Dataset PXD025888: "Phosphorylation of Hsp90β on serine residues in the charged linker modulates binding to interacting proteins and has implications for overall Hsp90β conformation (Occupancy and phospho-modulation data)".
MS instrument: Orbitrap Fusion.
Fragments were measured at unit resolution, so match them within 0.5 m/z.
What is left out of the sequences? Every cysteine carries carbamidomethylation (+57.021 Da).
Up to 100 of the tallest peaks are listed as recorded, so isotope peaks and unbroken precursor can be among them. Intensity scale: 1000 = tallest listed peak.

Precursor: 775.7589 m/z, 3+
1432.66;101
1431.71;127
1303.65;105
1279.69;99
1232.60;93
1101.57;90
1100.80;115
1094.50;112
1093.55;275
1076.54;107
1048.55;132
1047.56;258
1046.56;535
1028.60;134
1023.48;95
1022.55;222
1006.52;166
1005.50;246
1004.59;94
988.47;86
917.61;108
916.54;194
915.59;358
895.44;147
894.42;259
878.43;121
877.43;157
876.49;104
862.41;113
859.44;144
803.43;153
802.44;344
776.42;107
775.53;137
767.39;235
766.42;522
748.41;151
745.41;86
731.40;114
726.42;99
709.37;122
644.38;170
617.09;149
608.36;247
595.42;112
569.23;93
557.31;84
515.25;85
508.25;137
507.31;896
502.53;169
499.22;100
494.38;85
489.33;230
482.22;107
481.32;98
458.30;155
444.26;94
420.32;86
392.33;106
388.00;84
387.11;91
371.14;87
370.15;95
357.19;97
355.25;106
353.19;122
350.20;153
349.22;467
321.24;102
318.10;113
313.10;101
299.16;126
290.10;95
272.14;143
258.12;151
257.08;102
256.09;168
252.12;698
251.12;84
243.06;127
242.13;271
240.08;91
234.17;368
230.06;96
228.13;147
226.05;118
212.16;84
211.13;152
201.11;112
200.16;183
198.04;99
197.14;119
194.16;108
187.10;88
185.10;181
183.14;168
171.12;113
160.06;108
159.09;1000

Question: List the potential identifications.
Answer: SPK[Label:13C(6)15N(2)]PLLTGLMWAQQGTTPGTPK[Label:13C(6)15N(2)], 99%

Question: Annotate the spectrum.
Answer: [(159.09, "imm W"), (185.10, "b2"), (234.17, "y2-H2O"), (252.12, "y2"), (321.24, "b3"), (353.19, "y3"), (458.30, "b9^2"), (507.31, "y5"), (508.25, "y5 13C"), (608.36, "y6"), (617.09, "b11^2"), (644.38, "b6"), (709.37, "y7"), (745.41, "b7"), (748.41, "y8-H2O"), (766.42, "y8"), (767.39, "y8 13C"), (802.44, "b8"), (803.43, "b8 13C"), (859.44, "b16^2"), (876.49, "y9-H2O"), (877.43, "y9-NH3"), (894.42, "y9"), (895.44, "y9 13C"), (915.59, "b9"), (916.54, "b9 13C"), (1005.50, "y10-NH3"), (1006.52, "y10-NH3 13C"), (1022.55, "y10"), (1023.48, "y10 13C"), (1028.60, "b10-H2O or b20-H2O^2"), (1046.56, "b10"), (1047.56, "b10 13C"), (1093.55, "y11"), (1094.50, "y11 13C"), (1232.60, "b11"), (1279.69, "y12"), (1303.65, "b12"), (1431.71, "b13"), (1432.66, "b13 13C")]

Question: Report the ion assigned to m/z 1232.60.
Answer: The identity of the m/z 1232.60 peak is b11: the first 11 residues (SPKPLLTGLMW), charge 1+.

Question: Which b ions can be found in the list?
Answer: b2, b3, b6, b7, b8, b9, b10, b11, b12, b13 and b16.

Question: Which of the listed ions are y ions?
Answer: y2, y3, y5, y6, y7, y8, y9, y10, y11 and y12.

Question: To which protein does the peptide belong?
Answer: Mannosyl-oligosaccharide glucosidase (MOGS, Q13724), residues 111 to 132.